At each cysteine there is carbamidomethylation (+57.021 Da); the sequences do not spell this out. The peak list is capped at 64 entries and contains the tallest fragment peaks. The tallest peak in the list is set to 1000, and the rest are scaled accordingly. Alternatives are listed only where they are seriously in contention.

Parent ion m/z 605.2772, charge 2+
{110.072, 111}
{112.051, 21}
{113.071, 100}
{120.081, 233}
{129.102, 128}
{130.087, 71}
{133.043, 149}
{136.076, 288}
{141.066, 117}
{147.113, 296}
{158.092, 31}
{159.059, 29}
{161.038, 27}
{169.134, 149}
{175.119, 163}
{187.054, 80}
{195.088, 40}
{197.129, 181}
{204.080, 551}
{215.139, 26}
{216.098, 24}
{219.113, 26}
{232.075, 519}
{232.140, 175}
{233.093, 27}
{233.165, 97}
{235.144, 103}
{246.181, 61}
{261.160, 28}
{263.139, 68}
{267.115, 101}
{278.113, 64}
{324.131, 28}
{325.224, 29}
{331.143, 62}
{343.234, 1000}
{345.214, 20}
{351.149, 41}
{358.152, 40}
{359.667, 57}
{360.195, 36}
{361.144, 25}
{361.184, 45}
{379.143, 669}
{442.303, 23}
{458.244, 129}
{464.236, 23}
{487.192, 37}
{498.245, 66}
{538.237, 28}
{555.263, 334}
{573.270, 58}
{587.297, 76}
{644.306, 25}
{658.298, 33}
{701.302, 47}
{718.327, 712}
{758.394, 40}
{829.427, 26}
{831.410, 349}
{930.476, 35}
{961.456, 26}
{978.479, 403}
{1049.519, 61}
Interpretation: CAFIYGHEGR - 0.99
Mods: only the fixed ones
Error: +0.1 ppm
Explained intensity: 62%
Backbone bonds with an ion: 9 of 9
Residues the ladder does not order: none
Ions assigned: imm(H) = 110.072, imm(F) = 120.081, a(1)+ = 133.043, imm(Y) = 136.076, y(1)-NH3+ = 158.092, y(1)+ = 175.119, int. GH = 195.088, a(2)+ = 204.080, int. AF = 219.113, b(2)+ = 232.075, y(2)+ = 232.140, int. FI-CO = 233.165, int. FI = 261.160, int. GHE = 324.131, a(3)+ = 351.149, int. YGH = 358.152, y(6)++ = 359.667, y(3)+ = 361.184, b(3)+ = 379.143, int. YGHE = 487.192, y(4)+ = 498.245, y(5)-NH3+ = 538.237, y(5)+ = 555.263, y(6)-NH3+ = 701.302, y(6)+ = 718.327, y(7)+ = 831.410, y(8)-NH3+ = 961.456, y(8)+ = 978.479, y(9)+ = 1049.519

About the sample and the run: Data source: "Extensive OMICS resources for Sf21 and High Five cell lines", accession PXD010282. The study's record names Spodoptera frugiperda and Trichoplusia ni. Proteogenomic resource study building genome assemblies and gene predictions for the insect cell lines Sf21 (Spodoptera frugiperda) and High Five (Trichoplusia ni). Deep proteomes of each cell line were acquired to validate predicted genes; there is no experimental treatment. The sample: strain: Sf21; material: cells; extract: tryptic peptides, high pH reversed-phase prefractionated; method: MaxQuant Andromeda peak list, HCD FTMS. Protease for the digest: trypsin. The software merged each recognised isotope cluster into one peak at charge 1.